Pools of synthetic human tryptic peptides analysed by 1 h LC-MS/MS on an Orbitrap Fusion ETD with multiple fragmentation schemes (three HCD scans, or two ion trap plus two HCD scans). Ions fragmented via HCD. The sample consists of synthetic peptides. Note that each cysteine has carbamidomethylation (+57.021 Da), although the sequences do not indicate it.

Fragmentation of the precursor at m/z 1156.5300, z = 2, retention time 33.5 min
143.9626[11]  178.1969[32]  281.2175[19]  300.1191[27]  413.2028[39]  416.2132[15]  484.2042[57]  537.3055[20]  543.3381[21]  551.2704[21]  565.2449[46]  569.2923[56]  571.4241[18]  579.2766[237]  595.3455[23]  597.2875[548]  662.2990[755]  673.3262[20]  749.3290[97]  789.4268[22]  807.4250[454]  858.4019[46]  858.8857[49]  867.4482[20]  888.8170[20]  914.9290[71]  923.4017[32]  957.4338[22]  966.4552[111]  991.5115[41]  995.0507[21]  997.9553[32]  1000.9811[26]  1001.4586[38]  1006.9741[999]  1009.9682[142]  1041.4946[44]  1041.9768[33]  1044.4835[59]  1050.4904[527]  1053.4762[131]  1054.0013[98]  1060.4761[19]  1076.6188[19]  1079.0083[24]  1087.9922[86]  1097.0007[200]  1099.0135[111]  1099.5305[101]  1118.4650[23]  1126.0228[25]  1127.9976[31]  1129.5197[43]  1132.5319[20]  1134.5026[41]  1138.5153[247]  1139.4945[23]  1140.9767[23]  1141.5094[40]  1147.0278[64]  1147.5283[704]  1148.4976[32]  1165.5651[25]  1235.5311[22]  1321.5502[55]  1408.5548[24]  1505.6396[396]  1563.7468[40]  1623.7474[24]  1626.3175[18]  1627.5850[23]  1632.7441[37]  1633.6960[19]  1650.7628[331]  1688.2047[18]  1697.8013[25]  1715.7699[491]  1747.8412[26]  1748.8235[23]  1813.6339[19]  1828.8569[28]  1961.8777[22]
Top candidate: DPSPSLPLPSSSSHSSSPPSSSST (almost certain)
Mods: none
Calculated monoisotopic mass: 2311.0452 Da
Precursor mass error: +0.1 ppm
Matched intensity: 80%
Precursor neutral mass: 2311.045 Da
Residues the ladder does not order: P4-S5, P7-L8, P9-S10, S13-H14, P19-S20
Marked peaks: 300.12 b3, 484.20 b5, 565.24 y6, 569.29 a6, 579.28 b6-H2O, 597.29 b6, 662.30 y7, 749.33 y8, 807.43 b8, 914.93 y19++, 923.40 y10, 966.46 b20++, 991.51 b10, 1006.97 y21++, 1009.97 b21++, 1041.49 y22-H2O++, 1044.48 b22-H2O++, 1050.49 y22++, 1053.48 b22++, 1087.99 b23-H2O++, 1097.00 b23++, 1099.01 y23++, 1147.53 prec-H2O++, 1165.57 b12, 1321.55 y14, 1505.64 y16, 1563.75 b16, 1632.74 b17-H2O, 1650.76 b17, 1715.77 y18, 1828.86 y19